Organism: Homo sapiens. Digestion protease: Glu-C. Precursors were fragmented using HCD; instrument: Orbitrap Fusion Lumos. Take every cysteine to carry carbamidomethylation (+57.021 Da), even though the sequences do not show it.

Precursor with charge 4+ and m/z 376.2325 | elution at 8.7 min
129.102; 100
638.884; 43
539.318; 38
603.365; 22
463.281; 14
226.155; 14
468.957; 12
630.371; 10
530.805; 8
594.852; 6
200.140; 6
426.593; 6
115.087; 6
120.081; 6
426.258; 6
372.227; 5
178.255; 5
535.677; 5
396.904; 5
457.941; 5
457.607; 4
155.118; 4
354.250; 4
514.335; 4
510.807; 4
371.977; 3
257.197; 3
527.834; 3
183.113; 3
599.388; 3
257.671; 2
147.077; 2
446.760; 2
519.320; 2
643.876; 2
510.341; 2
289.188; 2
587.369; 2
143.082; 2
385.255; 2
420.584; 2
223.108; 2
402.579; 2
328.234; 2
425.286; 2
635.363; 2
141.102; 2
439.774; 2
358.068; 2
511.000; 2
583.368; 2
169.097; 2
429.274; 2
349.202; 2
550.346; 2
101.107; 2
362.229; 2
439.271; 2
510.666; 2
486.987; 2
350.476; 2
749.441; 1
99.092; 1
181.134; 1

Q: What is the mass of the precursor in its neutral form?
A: 1500.901 Da, from (m/z − 1.00728) × 4.

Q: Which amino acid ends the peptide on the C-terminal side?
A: G (glycine).

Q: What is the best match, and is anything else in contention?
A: PKAKGKTRRQKFG (confidence 99%)

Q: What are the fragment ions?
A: 101.107 imm(K), 120.081 imm(F), 200.140 KA internal, 223.108 y2, 226.155 b2, 328.234 KAK internal, 371.977 prec-NH3(4+), 372.227 prec-NH3(4+) iso1, 385.255 KAKG internal, 402.579 y10(3+), 425.286 b4, 426.258 y11(3+), 426.593 y11(3+) iso1, 446.760 y7(2+), 468.957 y12(3+), 510.807 y8(2+), 530.805 y9-NH3(2+), 539.318 y9(2+), 594.852 y10-NH3(2+), 603.365 y10(2+), 630.371 y11-NH3(2+), 635.363 y5, 638.884 y11(2+)

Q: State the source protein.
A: Nucleolar protein 16 (NOP16, Q9Y3C1), residues 2 to 14.

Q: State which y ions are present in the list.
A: y2, y5, y7, y8, y9, y10, y11 and y12.

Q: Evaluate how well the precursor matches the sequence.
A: m/z (calc) = 376.2323; error = +0.5 ppm.